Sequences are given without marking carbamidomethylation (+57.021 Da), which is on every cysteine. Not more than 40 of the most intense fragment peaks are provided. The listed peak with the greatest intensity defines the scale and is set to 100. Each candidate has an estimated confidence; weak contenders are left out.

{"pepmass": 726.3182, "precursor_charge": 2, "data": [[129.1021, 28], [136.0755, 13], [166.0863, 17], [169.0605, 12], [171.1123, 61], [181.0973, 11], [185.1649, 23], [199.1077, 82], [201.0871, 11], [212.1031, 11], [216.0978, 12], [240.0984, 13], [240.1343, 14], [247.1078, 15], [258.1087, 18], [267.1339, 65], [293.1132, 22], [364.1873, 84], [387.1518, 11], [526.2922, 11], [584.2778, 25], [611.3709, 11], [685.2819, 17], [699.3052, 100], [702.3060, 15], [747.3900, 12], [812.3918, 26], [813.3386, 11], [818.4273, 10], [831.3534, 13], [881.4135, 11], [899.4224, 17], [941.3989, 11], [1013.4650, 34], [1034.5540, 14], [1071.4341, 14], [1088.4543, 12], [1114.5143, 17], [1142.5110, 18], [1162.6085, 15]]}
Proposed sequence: EGAEKSDNQEPTF
Estimated confidence: 0.99
Mods: none
Chemical formula: C60H90N16O26
Monoisotopic mass: 1450.6212 Da
Precursor error: +0.4 ppm
Backbone bonds with an ion: 6 of 12
Protein: Vitellogenin-6 (vit-6, P18948)
Taxon: Caenorhabditis elegans
Neutral mass: 1450.622 Da
What each peak is:
166.0863 y1
169.0605 b2-H2O
171.1123 int. PT-CO
181.0973 int. PT-H2O
199.1077 int. PT
201.0871 int. AE
240.0984 b3-H2O
258.1087 b3
267.1339 y2
364.1873 y3
387.1518 b4
813.3386 b8-H2O
831.3534 b8
941.3989 b9-H2O
1071.4341 b10-NH3
1088.4543 b10

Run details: Origin (species): Caenorhabditis elegans. Experimental condition: strain: syp-4::ha(ie29); gfp::cosa-1(meIs8); genotype: HA-tagged SYP-4, GFP-tagged COSA-1; material: meiotic nuclei from germline; time: young adult (48 hours after L1); medium: peptone-enriched nematode growth medium with E. coli OP50; treatment: bait: anti-HA antibody (SYP-4::HA); extract: anti-HA immunoprecipitation, in-gel digestion. The proteins underwent chymotrypsin digestion.